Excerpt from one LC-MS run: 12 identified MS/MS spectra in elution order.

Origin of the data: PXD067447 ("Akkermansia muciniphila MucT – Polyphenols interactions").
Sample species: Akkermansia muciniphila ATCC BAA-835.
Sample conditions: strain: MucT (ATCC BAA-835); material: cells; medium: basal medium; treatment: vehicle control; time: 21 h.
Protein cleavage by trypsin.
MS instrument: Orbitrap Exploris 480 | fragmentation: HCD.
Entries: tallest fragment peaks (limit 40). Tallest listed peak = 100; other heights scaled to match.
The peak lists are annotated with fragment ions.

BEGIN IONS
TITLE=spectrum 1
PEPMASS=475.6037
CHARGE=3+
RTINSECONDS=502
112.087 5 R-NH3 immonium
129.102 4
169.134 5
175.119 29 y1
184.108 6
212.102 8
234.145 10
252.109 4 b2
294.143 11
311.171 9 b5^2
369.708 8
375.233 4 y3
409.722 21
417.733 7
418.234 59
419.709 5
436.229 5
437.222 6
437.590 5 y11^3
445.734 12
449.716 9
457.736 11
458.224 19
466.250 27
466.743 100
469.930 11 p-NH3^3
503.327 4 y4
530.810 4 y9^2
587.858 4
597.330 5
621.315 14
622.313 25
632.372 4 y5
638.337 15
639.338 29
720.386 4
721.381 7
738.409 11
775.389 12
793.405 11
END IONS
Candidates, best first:
#1 NHLKQTAEKLSR [0.90]
Calculated monoisotopic mass: 1423.7896 Da
Precursor error: -0.2 ppm
Measured neutral mass: 1423.789 Da

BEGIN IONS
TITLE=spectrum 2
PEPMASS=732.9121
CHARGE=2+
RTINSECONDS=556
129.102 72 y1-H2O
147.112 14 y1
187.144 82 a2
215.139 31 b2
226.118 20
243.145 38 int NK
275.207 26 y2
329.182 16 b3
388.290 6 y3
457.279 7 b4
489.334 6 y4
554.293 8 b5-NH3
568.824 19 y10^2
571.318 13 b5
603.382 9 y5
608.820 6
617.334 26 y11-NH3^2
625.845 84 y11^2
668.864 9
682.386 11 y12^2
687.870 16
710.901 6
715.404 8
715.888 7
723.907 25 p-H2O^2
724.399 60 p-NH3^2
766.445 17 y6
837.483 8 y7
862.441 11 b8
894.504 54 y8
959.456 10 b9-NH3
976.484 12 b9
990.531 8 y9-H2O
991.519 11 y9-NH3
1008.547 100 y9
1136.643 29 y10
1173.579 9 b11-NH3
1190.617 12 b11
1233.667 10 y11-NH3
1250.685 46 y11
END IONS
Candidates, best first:
#1 TINKNGAYNTLKK [0.99]
Calculated monoisotopic mass: 1463.8096 Da
Precursor error: +0.0 ppm
Measured neutral mass: 1463.810 Da

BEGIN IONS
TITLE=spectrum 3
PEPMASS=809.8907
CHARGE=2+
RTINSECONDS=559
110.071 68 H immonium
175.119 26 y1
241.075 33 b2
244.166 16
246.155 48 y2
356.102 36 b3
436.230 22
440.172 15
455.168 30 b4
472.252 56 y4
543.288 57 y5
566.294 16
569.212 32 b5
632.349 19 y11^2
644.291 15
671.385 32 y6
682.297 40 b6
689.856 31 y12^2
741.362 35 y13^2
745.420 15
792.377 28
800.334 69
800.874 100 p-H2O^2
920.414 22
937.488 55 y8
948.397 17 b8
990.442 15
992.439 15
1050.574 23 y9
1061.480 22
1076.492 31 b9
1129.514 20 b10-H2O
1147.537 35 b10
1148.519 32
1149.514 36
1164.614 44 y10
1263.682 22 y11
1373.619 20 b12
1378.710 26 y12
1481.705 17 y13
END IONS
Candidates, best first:
#1 HCDVNIEHKAPEAR [0.99]
Calculated monoisotopic mass: 1617.7682 Da
Precursor error: -0.8 ppm
Measured neutral mass: 1617.767 Da

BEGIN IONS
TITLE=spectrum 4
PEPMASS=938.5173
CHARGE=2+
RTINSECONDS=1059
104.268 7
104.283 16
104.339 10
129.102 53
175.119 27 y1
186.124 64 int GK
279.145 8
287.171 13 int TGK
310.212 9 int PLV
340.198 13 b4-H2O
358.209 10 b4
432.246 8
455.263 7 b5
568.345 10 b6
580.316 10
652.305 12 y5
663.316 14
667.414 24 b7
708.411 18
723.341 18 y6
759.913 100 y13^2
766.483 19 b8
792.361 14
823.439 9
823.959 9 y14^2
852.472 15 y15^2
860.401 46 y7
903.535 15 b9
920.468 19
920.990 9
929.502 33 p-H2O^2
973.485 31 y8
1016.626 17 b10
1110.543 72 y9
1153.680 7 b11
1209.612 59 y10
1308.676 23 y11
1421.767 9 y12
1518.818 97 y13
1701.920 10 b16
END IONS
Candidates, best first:
#1 ATGKPLVVHLHASQFDR [0.99]
Calculated monoisotopic mass: 1875.0115 Da
Precursor error: +4.5 ppm
Measured neutral mass: 1875.020 Da

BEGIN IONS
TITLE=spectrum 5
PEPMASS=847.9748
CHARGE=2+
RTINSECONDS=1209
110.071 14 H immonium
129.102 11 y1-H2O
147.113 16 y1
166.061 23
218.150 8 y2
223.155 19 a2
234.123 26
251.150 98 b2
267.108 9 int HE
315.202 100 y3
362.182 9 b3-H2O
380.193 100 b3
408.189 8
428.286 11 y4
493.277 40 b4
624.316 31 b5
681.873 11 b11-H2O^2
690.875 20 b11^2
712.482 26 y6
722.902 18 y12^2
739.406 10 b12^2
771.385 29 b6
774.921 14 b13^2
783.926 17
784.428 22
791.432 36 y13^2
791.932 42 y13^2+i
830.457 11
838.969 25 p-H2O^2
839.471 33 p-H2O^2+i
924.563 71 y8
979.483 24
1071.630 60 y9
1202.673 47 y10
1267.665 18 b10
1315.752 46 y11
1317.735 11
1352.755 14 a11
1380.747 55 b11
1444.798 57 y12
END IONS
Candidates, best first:
#1 LHELMFPDRKLPAK [0.99]
Calculated monoisotopic mass: 1693.9338 Da
Precursor error: +0.7 ppm
Measured neutral mass: 1693.935 Da

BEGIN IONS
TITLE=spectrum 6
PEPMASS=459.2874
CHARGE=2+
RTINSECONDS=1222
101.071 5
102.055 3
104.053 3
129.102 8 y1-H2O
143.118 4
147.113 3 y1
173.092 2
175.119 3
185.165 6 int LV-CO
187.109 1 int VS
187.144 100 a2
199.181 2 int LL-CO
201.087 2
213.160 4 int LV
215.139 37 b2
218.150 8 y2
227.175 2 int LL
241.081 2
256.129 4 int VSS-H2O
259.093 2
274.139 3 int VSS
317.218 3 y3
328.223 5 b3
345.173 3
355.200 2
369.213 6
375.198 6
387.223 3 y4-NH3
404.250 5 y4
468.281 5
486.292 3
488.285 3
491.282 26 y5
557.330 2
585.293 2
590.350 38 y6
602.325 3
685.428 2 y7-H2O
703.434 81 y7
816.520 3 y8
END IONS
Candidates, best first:
#1 TLLVSSVAK [0.99]
Calculated monoisotopic mass: 916.5593 Da
Precursor error: +1.0 ppm
Measured neutral mass: 916.560 Da

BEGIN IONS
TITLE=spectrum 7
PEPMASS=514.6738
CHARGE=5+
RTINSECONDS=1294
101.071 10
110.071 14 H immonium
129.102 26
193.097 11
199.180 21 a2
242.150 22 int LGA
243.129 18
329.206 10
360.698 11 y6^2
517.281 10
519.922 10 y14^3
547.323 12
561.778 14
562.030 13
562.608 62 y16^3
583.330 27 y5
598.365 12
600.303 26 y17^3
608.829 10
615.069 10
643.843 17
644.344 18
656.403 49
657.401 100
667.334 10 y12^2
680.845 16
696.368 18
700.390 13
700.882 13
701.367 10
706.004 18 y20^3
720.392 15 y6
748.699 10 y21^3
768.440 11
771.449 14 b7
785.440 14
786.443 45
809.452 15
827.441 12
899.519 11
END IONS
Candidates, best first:
#1 IIVKDCVLGASHDDAVNVHGTHLR [0.90]
Calculated monoisotopic mass: 2568.3231 Da
Precursor error: +3.7 ppm
Measured neutral mass: 2568.333 Da

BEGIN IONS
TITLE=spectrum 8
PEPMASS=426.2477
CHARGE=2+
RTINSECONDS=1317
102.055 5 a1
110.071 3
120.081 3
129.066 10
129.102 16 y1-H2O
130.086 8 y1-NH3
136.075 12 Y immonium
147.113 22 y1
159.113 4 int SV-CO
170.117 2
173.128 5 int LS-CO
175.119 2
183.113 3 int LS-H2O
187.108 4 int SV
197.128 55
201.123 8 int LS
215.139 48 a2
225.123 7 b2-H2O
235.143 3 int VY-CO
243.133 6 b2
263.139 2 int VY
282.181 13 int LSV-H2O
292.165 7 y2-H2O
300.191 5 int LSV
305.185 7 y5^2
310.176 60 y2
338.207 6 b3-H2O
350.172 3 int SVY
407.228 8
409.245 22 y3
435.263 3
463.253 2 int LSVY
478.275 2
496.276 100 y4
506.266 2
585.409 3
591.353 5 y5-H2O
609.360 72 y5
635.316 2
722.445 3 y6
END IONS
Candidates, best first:
#1 EILSVYK [0.99]
Calculated monoisotopic mass: 850.4800 Da
Precursor error: +1.0 ppm
Measured neutral mass: 850.481 Da

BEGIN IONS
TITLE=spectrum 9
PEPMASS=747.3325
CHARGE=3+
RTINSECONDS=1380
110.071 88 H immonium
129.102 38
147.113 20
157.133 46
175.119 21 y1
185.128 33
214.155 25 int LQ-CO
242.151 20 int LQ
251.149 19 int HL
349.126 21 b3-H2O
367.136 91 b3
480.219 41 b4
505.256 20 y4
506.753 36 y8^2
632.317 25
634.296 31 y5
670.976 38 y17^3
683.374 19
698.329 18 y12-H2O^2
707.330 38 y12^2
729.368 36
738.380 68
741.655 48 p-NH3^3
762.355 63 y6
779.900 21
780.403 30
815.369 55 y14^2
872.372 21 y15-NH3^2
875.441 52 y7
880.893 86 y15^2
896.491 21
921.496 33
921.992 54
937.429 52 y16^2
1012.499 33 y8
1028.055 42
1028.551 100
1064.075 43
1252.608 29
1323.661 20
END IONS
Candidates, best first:
#1 DNHLMTDGNTEHLQECINR [0.99]
Calculated monoisotopic mass: 2238.9746 Da
Precursor error: +0.5 ppm
Measured neutral mass: 2238.976 Da

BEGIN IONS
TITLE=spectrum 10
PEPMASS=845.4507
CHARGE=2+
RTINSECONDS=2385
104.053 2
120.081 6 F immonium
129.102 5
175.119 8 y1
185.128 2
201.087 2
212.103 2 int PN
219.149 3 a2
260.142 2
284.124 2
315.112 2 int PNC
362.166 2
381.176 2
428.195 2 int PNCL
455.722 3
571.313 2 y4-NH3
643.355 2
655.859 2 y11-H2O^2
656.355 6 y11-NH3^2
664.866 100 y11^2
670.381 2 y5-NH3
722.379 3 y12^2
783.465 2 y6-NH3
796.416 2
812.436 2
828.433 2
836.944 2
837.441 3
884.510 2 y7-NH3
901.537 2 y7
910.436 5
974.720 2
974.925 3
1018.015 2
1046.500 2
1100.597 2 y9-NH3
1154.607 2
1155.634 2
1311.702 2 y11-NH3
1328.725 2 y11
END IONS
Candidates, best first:
#1 VFDPNCLTIVWARR [0.90]
Calculated monoisotopic mass: 1688.8821 Da
Precursor error: +2.8 ppm
Measured neutral mass: 1688.887 Da

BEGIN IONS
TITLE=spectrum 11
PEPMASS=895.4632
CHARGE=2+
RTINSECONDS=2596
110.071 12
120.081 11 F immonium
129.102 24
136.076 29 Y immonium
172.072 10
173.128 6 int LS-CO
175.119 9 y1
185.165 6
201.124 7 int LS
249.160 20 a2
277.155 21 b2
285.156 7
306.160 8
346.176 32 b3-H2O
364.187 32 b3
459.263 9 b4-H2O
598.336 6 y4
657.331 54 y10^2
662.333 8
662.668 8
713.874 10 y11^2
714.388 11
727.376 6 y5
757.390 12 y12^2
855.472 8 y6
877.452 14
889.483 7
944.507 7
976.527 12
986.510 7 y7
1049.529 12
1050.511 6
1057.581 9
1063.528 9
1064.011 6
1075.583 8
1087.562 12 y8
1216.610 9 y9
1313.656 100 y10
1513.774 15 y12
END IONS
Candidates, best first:
#1 YLSLPETMKEYFLR [0.99]
Calculated monoisotopic mass: 1788.9120 Da
Precursor error: -0.1 ppm
Measured neutral mass: 1788.912 Da

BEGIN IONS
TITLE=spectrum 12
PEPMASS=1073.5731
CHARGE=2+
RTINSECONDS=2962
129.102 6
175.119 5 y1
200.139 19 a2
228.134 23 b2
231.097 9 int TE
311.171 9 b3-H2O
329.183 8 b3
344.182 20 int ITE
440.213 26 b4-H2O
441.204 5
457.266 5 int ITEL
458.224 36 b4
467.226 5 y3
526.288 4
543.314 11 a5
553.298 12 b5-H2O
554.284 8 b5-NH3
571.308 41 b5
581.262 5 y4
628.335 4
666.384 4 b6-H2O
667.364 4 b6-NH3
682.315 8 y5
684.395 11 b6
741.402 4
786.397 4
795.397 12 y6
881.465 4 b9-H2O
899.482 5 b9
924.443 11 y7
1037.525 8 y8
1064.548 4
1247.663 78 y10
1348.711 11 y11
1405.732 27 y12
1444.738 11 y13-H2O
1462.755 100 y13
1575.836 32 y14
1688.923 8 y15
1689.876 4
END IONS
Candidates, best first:
#1 NITELIGGTPLLELTNYER [0.99]
Calculated monoisotopic mass: 2145.1317 Da
Precursor error: -0.0 ppm
Measured neutral mass: 2145.132 Da